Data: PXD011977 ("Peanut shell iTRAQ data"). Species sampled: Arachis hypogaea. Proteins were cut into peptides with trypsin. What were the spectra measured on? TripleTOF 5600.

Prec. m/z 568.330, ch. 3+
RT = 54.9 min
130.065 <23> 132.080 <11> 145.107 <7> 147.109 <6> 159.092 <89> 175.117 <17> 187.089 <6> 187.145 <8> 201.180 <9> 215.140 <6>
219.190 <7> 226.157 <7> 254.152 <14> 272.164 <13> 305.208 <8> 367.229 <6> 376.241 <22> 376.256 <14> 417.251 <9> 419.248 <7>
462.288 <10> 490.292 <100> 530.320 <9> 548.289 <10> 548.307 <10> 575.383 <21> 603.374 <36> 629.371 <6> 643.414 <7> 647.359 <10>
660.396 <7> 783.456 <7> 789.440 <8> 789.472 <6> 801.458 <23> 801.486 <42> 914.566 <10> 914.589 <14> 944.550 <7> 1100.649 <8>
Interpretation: [iTRAQ8plex]-ANIWLGTLLLER (99%)
Theoretical neutral mass: 1702.0084 Da
Explained intensity: 60%
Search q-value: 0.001
Measured neutral mass: 1701.968 Da
Order not shown by the fragments: G6-T7, L10-E11
Matched peaks:
mz,ion
159.092,imm(W)
175.117,y1
187.145,int. TL-CO
215.140,int. TL
376.256,b1
417.251,y3
490.292,b2
530.320,y4
575.383,a3
603.374,b3
643.414,y5
789.472,b4
801.486,y7
914.566,y8
1100.649,y9